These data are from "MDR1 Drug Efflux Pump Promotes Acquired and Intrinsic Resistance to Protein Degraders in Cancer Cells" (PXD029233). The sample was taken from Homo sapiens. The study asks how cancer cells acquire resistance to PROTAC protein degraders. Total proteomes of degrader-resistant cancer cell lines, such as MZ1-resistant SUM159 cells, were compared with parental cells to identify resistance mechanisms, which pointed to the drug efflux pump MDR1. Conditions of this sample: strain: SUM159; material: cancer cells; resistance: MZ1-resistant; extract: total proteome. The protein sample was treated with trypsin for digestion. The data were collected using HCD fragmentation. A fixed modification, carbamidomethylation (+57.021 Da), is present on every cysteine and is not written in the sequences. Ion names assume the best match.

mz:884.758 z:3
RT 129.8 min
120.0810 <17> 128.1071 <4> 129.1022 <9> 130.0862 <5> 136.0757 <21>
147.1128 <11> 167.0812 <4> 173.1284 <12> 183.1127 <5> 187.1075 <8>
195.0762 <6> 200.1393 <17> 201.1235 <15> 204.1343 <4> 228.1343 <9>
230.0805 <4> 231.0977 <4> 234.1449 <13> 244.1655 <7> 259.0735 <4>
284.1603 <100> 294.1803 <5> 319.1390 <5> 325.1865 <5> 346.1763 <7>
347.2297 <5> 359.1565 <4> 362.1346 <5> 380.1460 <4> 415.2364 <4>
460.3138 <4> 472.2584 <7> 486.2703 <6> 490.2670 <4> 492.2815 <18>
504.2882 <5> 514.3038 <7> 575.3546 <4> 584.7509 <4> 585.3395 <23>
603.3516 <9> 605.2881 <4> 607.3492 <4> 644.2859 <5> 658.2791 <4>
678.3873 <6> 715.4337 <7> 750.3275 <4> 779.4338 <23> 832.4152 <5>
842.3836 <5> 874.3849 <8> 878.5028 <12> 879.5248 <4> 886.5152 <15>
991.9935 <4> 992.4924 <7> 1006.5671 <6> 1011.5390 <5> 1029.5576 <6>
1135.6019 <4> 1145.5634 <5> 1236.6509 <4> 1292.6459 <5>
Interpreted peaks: 147.1128 [y1+ +K]; 234.1449 [y2+ +S]; 347.2297 [y3+ +L]; 460.3138 [y4+ +L]; 607.3492 [y5+ +M(ox)]; 678.3873 [y6+ +A]; 779.4338 [y7+ +T]; 878.5028 [y8+ +V]; 1006.5671 [y9+ +Q]; 1135.6019 [y10+ +E]; 1236.6509 [y11+ +T]; 201.1235 [b2+ +VT]; 584.7509 [b9++]; 658.2791 [b10++ +F]; 129.1022 [y1-H2O+]; 130.0862 [y1-NH3+]; 715.4337 [y7-CH4SO+]; 183.1127 [b2-H2O+]; 346.1763 [b3-H2O+]; 750.3275 [b12-H2O++]; 173.1284 [a2+]; 359.1565 [TEQ internal]; 120.0810 [Imm-F]; 136.0757 [Imm-Y]
Call: VTYM(ox)EEERNFTTEQVTAM(ox)LLSK, 99%
Modified residues: oxidation on M4 and oxidation on M18 | Molecular formula: C113H182N28O41S2 | Share of listed intensity explained: 36% | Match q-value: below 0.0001 | Protein match: Heat shock 70 kDa protein 4 (HSPA4, P34932) | Location: 103-124 | Taxon: Homo sapiens